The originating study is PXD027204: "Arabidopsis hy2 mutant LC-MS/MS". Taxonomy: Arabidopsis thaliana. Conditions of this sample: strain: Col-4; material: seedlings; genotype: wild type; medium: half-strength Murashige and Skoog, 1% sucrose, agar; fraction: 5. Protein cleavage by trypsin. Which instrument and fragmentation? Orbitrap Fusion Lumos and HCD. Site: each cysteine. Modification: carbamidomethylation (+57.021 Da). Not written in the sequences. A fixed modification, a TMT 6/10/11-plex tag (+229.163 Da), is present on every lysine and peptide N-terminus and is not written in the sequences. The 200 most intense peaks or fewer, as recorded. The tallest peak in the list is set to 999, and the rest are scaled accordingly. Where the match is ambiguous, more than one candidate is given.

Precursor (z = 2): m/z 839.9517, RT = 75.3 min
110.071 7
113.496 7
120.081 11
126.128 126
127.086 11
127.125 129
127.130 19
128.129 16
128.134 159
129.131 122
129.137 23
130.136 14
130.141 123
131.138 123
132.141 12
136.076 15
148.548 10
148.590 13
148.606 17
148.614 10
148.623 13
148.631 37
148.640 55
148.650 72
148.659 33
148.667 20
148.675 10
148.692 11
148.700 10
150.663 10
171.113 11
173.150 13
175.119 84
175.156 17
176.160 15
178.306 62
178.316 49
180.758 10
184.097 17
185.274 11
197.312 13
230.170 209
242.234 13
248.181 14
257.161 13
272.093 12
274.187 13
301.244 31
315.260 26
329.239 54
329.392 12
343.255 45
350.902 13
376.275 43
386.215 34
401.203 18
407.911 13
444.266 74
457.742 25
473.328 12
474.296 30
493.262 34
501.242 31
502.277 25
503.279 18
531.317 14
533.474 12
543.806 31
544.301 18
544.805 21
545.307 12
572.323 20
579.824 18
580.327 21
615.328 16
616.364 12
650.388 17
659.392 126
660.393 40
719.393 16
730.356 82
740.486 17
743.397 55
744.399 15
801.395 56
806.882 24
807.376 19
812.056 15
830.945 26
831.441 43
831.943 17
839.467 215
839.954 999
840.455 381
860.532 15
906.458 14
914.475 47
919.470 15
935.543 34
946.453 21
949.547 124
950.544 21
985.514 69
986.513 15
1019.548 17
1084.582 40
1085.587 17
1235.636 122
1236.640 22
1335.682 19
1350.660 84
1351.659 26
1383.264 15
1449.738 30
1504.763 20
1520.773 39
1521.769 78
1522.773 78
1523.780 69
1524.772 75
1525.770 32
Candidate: VDGNDALAVYSAVR (firm)
Modified residues: only the fixed ones | Share of listed intensity explained: 61% | Backbone bonds with an ion: 10 of 13 | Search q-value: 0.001
Labelled peaks:
126.128: reporter
127.125: reporter
127.130: reporter
128.129: reporter
128.134: reporter
129.131: reporter
129.137: reporter
130.136: reporter
130.141: reporter
131.138: reporter
132.141: reporter iso1
136.076: imm. Y
175.119: y1
230.170: tag ion
257.161: y2-NH3
274.187: y2
301.244: a1
329.239: b1
444.266: b2
615.328: b4
730.356: b5
801.395: b6
830.945: prec-H2O 2+
831.441: prec-NH3 2+
831.943: prec-NH3 2+ iso1
839.954: prec 2+
840.455: prec 2+ iso1
914.475: b7
949.547: y9
950.544: y9 iso1
985.514: b8
986.513: b8 iso1
1084.582: b9
1085.587: b9 iso1
1235.636: y12
1236.640: y12 iso1
1350.660: y13
1351.659: y13 iso1